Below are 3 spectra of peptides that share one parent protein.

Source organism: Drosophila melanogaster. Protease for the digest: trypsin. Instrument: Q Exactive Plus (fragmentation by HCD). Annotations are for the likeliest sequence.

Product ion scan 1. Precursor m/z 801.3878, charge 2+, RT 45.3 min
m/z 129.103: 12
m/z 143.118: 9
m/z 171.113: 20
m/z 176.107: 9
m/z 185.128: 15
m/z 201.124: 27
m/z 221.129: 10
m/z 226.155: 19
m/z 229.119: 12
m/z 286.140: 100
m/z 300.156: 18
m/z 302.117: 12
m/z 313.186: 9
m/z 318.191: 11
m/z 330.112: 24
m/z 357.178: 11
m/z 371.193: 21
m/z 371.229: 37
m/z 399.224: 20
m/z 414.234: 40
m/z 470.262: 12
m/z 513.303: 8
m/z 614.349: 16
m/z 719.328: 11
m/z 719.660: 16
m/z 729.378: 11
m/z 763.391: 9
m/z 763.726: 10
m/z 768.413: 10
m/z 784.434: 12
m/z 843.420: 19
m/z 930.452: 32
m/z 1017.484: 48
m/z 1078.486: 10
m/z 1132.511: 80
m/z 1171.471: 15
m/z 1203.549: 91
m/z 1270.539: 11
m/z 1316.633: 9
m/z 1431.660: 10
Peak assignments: 185.128: y1 +R[Label:13C(6)15N(4)] | 313.186: y2 +Q | 414.234: y3 +T | 513.303: y4 +V | 614.349: y5 +T | 729.378: y6 +D | 843.420: y7 +N | 930.452: y8 +S | 1017.484: y9 +S | 1132.511: y10 +D | 1203.549: y11 +A | 1316.633: y12 +I | 1431.660: y13 +D | 171.113: b2 +VA | 286.140: b3 +D | 399.224: b4 +I | 470.262: b5 +A | 143.118: a2 | 371.229: a4 | 201.124: internal TV | 229.119: internal DI | 300.156: internal ADI | 371.193: internal ADIA
ID: VADIADSSNDTVTQR[Label:13C(6)15N(4)], firm

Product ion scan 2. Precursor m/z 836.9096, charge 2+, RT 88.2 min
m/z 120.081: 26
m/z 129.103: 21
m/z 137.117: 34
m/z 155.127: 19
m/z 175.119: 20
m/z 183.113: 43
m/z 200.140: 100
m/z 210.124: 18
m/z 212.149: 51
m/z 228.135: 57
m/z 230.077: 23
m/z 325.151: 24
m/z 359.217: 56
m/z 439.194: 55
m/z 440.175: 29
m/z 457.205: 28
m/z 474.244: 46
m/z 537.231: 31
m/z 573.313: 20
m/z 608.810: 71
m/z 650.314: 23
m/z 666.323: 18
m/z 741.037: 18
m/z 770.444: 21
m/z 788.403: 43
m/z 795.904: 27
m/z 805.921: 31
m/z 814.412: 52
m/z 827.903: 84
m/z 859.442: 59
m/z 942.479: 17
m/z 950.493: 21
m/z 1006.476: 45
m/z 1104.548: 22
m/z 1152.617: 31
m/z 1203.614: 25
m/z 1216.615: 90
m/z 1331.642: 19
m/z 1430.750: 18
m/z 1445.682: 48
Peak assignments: 155.127: y1 +K[Label:13C(6)15N(2)] | 212.149: y2 +G | 359.217: y3 +F | 474.244: y4 +D | 573.313: y5 +V | 788.403: y7 +SQ | 859.442: y8 +A | 1006.476: y9 +M[Oxidation] | 1216.615: y11 +PL | 608.810: y11^2 | 1331.642: y12 +D | 666.323: y12^2 | 1445.682: y13 +N | 228.135: b2 +QV | 457.205: b4 +ND | 137.117: y1-18 | 942.479: y9-64 | 1152.617: y11-64 | 210.124: b2-18 | 325.151: b3-17 | 439.194: b4-18 | 440.175: b4-17 | 537.231: b5-17 | 650.314: b6-17 | 200.140: a2 | 827.903: parent-18^2 | 230.077: internal ND | 120.081: F immonium
ID: QVNDPLM[Oxidation]ASQVDFGK[Label:13C(6)15N(2)], firm

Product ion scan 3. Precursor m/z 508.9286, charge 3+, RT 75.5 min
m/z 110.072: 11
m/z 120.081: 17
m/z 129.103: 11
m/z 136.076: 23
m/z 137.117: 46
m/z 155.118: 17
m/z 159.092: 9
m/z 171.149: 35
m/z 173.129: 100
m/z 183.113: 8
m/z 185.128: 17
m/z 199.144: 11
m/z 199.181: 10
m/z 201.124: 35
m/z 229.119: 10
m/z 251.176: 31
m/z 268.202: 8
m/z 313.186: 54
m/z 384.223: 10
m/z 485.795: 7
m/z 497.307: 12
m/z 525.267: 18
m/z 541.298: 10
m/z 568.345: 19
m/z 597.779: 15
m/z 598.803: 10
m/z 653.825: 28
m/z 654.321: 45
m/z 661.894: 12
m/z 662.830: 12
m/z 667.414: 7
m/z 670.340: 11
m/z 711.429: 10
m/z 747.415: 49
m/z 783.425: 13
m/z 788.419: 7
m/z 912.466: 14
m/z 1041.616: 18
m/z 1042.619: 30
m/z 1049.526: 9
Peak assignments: 185.128: y1 +R[Label:13C(6)15N(4)] | 313.186: y2 +Q | 541.298: y4 +LD | 670.340: y5 +E | 783.425: y6 +L | 912.466: y7 +E | 1049.526: y8 +H | 525.267: y8^2 | 598.803: y9^2 +F | 662.830: y10^2 +Q | 201.124: b2 +TV | 653.825: y10-18^2 | 654.321: y10-17^2 | 183.113: b2-18 | 173.129: a2 | 229.119: internal LD | 110.072: H immonium | 120.081: F immonium
ID: TVQFHELELDQR[Label:13C(6)15N(4)], firm

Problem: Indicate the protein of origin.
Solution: Probable ATP-dependent RNA helicase DDX56 (Ddx56, Q9VRI0).

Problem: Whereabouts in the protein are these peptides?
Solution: TVQFHELELDQR (8-19), VADIADSSNDTVTQR (115-129), QVNDPLMASQVDFGK (534-548).

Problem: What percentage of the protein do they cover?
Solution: 42 of the 560 residues, or 8%.